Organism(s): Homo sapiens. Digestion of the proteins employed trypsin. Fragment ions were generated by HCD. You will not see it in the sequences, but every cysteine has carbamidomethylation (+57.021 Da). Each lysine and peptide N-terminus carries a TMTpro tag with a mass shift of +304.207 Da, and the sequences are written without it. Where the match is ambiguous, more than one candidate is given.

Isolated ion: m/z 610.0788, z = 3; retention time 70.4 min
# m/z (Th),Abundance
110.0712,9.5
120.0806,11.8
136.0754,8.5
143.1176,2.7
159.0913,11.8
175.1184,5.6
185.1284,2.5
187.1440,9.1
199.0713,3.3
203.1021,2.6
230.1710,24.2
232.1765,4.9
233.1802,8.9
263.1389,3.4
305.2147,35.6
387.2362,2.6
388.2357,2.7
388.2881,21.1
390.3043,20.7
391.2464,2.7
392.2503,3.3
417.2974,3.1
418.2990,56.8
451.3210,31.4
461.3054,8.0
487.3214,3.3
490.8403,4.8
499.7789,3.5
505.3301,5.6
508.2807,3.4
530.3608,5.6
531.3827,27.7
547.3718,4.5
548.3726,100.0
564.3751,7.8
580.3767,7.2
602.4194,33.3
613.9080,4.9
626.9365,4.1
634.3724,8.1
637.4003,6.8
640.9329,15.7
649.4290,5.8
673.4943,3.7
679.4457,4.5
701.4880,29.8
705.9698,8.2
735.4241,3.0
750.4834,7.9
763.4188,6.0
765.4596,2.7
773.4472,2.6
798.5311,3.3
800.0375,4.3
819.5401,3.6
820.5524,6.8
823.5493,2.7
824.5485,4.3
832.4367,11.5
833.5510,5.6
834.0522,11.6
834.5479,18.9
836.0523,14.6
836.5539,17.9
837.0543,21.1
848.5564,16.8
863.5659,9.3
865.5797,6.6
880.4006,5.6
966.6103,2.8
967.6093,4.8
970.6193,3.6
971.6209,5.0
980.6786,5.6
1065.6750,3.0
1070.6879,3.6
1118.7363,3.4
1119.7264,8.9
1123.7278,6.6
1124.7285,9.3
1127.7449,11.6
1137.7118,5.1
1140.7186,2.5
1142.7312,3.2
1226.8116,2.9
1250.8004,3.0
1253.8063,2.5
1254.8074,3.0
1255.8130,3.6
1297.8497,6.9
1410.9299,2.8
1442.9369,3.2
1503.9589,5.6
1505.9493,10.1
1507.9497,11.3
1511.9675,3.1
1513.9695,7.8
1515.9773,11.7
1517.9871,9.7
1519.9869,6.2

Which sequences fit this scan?
IIAVFKPK (confidence 99%)

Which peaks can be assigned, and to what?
{"120.0806": "imm(F)", "185.1284": "internal-IA", "305.2147": "cleaved tag", "390.3043": "a_1", "418.2990": "b_1", "451.3210": "y_1", "490.8403": "y_3++", "530.3608": "y_2-H2O", "531.3827": "b_2", "548.3726": "y_2", "564.3751": "y_4++", "580.3767": "internal-FK", "602.4194": "b_3", "613.9080": "y_5++", "640.9329": "b_6++", "649.4290": "y_6++", "673.4943": "a_4", "679.4457": "internal-VFK", "701.4880": "b_4", "705.9698": "y_7++", "750.4834": "internal-AVFK", "848.5564": "b_5", "980.6786": "y_3", "1127.7449": "y_4", "1226.8116": "y_5", "1297.8497": "y_6", "1410.9299": "y_7"}

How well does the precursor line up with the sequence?
-1.2 ppm, based on a calculated m/z of 610.0795.

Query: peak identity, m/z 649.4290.
The peak at m/z 649.4290 is y_6++: the last 6 residues (AVFKPK), charge 2+.